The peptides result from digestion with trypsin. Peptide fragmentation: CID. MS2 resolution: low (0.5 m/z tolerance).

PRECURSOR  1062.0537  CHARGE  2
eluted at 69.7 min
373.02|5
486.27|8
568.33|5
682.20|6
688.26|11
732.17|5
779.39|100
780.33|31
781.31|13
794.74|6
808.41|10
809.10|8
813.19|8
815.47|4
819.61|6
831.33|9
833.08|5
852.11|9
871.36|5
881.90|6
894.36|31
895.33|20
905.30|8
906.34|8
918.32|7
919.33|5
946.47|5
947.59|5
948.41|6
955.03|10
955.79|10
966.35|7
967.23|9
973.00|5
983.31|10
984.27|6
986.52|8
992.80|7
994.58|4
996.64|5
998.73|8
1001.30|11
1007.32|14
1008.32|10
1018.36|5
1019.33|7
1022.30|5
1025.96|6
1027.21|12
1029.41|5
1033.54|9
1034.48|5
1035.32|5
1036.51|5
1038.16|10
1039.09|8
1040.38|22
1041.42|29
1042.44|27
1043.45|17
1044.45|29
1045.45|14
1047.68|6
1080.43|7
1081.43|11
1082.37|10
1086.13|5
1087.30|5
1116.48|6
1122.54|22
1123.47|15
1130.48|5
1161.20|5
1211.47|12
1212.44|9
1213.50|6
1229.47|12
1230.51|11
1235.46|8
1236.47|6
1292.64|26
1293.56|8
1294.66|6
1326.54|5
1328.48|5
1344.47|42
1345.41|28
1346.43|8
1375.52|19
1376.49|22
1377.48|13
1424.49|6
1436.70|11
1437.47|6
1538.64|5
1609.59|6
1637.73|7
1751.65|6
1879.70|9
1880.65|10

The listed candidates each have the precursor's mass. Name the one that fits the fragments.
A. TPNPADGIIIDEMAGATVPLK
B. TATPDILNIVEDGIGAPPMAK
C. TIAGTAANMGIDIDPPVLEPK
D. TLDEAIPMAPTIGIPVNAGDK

Choose C, TIAGTAANMGIDIDPPVLEPK. Ion matches (b and y): 3 for A, 4 for B, 19 for C and 6 for D.

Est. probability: 99%
Assigned peaks: 779.39 y7; 1344.47 b14; 780.33 y7 isotope; 894.36 y8; 1345.41 b14 isotope; 1292.64 y12; 1122.54 y10; 895.33 y8 isotope; 1123.47 y10 isotope; 1007.32 y9; 1211.47 b13-H2O; 1229.47 b13; 1230.51 b13 isotope; 1001.30 b11; 983.31 b11-H2O; 955.03 y19^2+; 1008.32 y9 isotope; 1880.65 b19 isotope; 831.33 b9; 1879.70 b19; 1293.56 y12 isotope; 813.19 b9-H2O; 486.27 y4; 1637.73 b17; 1424.49 b15-NH3; 1116.48 b12; 871.36 b10-NH3; 1326.54 b14-H2O; 1538.64 b16; 373.02 y3